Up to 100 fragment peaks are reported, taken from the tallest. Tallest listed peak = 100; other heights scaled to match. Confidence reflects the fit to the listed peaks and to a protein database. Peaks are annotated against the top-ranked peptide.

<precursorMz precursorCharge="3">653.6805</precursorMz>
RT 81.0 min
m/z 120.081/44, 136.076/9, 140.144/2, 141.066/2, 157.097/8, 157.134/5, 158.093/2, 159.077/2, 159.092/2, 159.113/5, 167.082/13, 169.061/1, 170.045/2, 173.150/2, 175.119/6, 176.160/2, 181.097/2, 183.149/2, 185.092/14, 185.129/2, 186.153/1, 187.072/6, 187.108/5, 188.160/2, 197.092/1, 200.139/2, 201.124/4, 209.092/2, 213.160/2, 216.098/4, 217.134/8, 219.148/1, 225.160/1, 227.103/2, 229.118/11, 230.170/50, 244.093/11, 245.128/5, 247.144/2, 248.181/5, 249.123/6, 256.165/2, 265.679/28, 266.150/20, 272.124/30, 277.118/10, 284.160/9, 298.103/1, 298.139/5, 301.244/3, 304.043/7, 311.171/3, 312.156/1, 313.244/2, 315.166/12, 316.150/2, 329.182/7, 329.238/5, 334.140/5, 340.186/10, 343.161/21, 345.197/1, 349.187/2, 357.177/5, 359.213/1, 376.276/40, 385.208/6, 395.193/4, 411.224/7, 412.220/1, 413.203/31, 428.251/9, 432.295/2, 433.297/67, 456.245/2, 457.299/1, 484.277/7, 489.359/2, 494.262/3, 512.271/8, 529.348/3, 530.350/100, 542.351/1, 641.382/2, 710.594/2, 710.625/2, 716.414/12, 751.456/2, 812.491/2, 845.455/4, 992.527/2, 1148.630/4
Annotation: 376.28 = y1+; 433.30 = y2+; 530.35 = y3+; 265.68 = y3++; 716.41 = y5+; 845.46 = y6+; 992.53 = y7+; 157.10 = b2+; 272.12 = b3+; 343.16 = b4+; 456.25 = b5+; 641.38 = y4-H2O+; 315.17 = a4+; 428.25 = a5+; 157.13 = int. AI-CO; 159.08 = int. DA-CO; 159.11 = int. SV-CO; 167.08 = int. PS-H2O; 185.09 = int. PS; 185.13 = int. AI; 187.07 = int. DA; 187.11 = int. SV; 201.12 = int. VE-CO; 209.09 = int. EP-H2O; 219.15 = int. VF-CO; 227.10 = int. EP; 229.12 = int. VE; 244.09 = int. GDA; 247.14 = int. VF; 249.12 = int. FE-CO; 266.15 = int. PSV-H2O; 277.12 = int. FE; 284.16 = int. PSV; 298.14 = int. SVE-H2O; 316.15 = int. SVE; 334.14 = int. FEG; 357.18 = int. GDAI; 413.20 = int. PSVE; 512.27 = int. PSVEV; 120.08 = imm(F); 230.17 = tag ion
Sequence: VGDAIPSVEVFEGEPGK[TMT6plex] (99%)
Mods: a TMT 6/10/11-plex tag on K17
Chemical formula: C85[13C]4H140N19[15N]O29
Backbone bonds with an ion: 10 of 16
Precursor neutral mass: 1958.020 Da

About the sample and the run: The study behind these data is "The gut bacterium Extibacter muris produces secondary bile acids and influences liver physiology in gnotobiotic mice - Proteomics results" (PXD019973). Sample organism: Mus musculus. Proteins were subjected to digestion with trypsin. Instrument: Q Exactive HF.